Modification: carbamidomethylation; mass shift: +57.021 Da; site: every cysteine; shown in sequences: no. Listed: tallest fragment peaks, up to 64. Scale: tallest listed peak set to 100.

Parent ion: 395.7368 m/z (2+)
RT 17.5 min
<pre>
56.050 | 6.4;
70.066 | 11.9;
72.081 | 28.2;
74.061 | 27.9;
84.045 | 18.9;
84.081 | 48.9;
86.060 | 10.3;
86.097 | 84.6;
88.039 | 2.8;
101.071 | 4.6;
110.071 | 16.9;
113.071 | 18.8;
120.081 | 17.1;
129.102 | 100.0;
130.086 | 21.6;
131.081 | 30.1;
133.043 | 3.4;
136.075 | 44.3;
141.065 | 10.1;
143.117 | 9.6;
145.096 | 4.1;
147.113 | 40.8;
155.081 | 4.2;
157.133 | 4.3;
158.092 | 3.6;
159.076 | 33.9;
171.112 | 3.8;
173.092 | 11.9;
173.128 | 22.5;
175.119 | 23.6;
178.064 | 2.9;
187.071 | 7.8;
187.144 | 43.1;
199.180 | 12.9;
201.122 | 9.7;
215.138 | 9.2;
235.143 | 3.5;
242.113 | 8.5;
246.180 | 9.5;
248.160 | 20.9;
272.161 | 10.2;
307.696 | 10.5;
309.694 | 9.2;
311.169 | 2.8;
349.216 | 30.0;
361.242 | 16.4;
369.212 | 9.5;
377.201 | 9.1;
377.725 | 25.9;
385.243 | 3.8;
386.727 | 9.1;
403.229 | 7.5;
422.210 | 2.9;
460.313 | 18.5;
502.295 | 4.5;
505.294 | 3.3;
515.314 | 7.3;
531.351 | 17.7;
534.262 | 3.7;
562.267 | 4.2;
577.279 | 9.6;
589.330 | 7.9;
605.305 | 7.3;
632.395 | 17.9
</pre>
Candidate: GTTAVLTK (99%)
Calculated monoisotopic mass: 789.4596 Da | Error: -0.7 ppm | Matched intensity: 54% | From protein: Proteasome subunit beta (100121398, A0A7M7G7V8) | Position in protein: 246-253 | Taxon: Nasonia vitripennis | Measured neutral mass: 789.459 Da | Order not fixed by the main ion series: G1-T2
Interpreted peaks:
<pre>
56.050 | 6.4 [unassigned];
70.066 | 11.9 [unassigned];
72.081 | 28.2 [V immonium];
74.061 | 27.9 [T immonium];
84.045 | 18.9 [unassigned];
84.081 | 48.9 [K-NH3 immonium];
86.060 | 10.3 [unassigned];
86.097 | 84.6 [L/I immonium];
88.039 | 2.8 [unassigned];
101.071 | 4.6 [unassigned];
110.071 | 16.9 [unassigned];
113.071 | 18.8 [unassigned];
120.081 | 17.1 [unassigned];
129.102 | 100.0 [y1-H2O];
130.086 | 21.6 [y1-NH3];
131.081 | 30.1 [a2];
133.043 | 3.4 [unassigned];
136.075 | 44.3 [unassigned];
141.065 | 10.1 [b2-H2O];
143.117 | 9.6 [unassigned];
145.096 | 4.1 [unassigned];
147.113 | 40.8 [y1];
155.081 | 4.2 [unassigned];
157.133 | 4.3 [unassigned];
158.092 | 3.6 [unassigned];
159.076 | 33.9 [b2];
171.112 | 3.8 [unassigned];
173.092 | 11.9 [unassigned];
173.128 | 22.5 [unassigned];
175.119 | 23.6 [unassigned];
178.064 | 2.9 [unassigned];
187.071 | 7.8 [unassigned];
187.144 | 43.1 [unassigned];
199.180 | 12.9 [unassigned];
201.122 | 9.7 [unassigned];
215.138 | 9.2 [unassigned];
235.143 | 3.5 [unassigned];
242.113 | 8.5 [b3-H2O];
246.180 | 9.5 [unassigned];
248.160 | 20.9 [y2];
272.161 | 10.2 [int. TAV];
307.696 | 10.5 [y6-H2O 2+];
309.694 | 9.2 [unassigned];
311.169 | 2.8 [unassigned];
349.216 | 30.0 [unassigned];
361.242 | 16.4 [y3];
369.212 | 9.5 [unassigned];
377.201 | 9.1 [unassigned];
377.725 | 25.9 [unassigned];
385.243 | 3.8 [int. TAVL];
386.727 | 9.1 [p-H2O 2+];
403.229 | 7.5 [unassigned];
422.210 | 2.9 [unassigned];
460.313 | 18.5 [y4];
502.295 | 4.5 [unassigned];
505.294 | 3.3 [unassigned];
515.314 | 7.3 [unassigned];
531.351 | 17.7 [y5];
534.262 | 3.7 [unassigned];
562.267 | 4.2 [unassigned];
577.279 | 9.6 [unassigned];
589.330 | 7.9 [unassigned];
605.305 | 7.3 [unassigned];
632.395 | 17.9 [y6]
</pre>

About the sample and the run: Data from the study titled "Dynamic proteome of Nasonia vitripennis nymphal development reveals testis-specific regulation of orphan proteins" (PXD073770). Organism(s): Nasonia vitripennis. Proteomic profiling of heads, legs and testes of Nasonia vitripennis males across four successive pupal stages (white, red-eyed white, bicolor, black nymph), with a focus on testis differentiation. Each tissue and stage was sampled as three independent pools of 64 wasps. Proteolytic enzyme: trypsin. Acquisition was done on Q Exactive HF.